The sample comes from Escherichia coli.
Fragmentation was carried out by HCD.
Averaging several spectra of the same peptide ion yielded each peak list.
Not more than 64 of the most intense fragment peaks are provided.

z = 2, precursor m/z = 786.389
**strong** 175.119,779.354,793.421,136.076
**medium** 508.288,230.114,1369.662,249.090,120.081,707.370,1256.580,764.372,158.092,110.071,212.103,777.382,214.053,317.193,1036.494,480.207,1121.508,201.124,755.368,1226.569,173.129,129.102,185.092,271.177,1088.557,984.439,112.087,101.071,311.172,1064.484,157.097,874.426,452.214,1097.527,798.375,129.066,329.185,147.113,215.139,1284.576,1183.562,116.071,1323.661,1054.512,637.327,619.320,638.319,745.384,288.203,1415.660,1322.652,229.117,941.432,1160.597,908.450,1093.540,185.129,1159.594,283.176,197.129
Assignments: 175.119 [y1], 288.203 [y2], 508.288 [y4], 637.327 [y5], 1323.661 [y12], 1064.484 [b10], 1121.508 [b11], 1284.576 [b12], 158.092 [y1-NH3], 271.177 [y2-NH3], 619.320 [y5-H2O], 1036.494 [a10], 1256.580 [a12], 777.382 [precursor-H2O²⁺], 101.071 [imm. Q], 112.087 [imm. R-NH3], 120.081 [imm. F], 136.076 [imm. Y]
Peptide: TFATSLEQGEGYLR
Estimated confidence: 0.90
Also possible: none in contention
PTMs: none
Formula: C69H106N18O24
Intensity explained: 38%
Cleavages seen: 6 of 13
Residues whose order the peaks leave open: T1-F2, A3-G9